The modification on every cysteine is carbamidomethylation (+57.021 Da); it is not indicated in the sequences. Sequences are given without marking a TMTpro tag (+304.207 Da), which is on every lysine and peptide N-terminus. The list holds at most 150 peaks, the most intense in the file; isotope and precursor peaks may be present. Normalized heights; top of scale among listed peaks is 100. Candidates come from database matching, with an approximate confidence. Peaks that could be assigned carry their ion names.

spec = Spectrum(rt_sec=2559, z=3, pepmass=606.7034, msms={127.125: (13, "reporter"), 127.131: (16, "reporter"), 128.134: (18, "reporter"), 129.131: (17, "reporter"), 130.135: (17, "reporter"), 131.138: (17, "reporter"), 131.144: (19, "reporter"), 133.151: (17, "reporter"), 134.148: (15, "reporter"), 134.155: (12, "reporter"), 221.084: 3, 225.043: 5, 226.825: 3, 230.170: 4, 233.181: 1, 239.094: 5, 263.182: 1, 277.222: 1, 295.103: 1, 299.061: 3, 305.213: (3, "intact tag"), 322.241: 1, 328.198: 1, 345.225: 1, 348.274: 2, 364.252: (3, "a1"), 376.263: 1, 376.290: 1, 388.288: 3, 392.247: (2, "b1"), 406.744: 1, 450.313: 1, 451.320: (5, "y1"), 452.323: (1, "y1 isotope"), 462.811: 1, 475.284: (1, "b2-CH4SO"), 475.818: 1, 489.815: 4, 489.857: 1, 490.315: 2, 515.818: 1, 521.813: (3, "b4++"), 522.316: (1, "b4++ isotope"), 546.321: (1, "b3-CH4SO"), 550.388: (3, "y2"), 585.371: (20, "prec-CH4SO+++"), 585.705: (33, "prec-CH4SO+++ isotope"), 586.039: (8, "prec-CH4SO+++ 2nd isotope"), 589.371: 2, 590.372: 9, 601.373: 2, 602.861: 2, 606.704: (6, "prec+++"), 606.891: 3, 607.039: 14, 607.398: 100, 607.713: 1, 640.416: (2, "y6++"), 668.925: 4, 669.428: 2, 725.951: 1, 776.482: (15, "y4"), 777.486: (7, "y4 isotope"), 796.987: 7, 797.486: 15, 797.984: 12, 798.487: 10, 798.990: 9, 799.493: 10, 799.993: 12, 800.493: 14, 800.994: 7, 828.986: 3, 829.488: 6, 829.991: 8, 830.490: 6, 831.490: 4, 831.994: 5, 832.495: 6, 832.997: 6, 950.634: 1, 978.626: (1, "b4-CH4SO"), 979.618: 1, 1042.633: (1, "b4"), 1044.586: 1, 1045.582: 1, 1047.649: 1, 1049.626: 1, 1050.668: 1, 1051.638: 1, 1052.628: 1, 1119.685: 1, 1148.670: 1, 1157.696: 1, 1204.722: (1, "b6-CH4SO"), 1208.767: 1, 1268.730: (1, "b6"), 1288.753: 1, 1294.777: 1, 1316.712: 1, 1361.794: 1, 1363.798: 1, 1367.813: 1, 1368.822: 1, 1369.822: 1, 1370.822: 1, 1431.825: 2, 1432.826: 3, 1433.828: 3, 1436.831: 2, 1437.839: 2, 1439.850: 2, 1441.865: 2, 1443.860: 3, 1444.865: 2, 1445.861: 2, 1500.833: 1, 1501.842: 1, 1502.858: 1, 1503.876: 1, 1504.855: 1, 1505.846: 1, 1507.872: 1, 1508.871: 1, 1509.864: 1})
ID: SM(ox)AKPEVK
Estimated probability: 90%
Theoretical neutral mass: 1817.0902 Da
Mass error: -1.0 ppm
Intensity explained: 43%
Bond coverage: 5 of 7
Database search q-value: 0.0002
Source protein: Phosphate-binding protein (pstS, Q6MMH3)
Residues: 263-270
Species: Bdellovibrio bacteriovorus
Observed mass: 1817.088 Da

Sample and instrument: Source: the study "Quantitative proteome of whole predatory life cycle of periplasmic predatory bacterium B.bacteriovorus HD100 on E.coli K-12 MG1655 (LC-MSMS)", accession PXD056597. In terms of species, the sample is from Bdellovibrio bacteriovorus HD100. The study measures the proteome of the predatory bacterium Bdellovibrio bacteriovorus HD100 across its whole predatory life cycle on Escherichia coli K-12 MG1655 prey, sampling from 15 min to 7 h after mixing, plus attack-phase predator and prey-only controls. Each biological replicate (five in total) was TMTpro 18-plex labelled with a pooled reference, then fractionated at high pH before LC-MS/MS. The sample: strain: HD100 and K-12 MG1655; material: cell pellet; genotype: wild type; medium: Ca/HEPES buffer. Digested with trypsin. Measured on Orbitrap Fusion Lumos.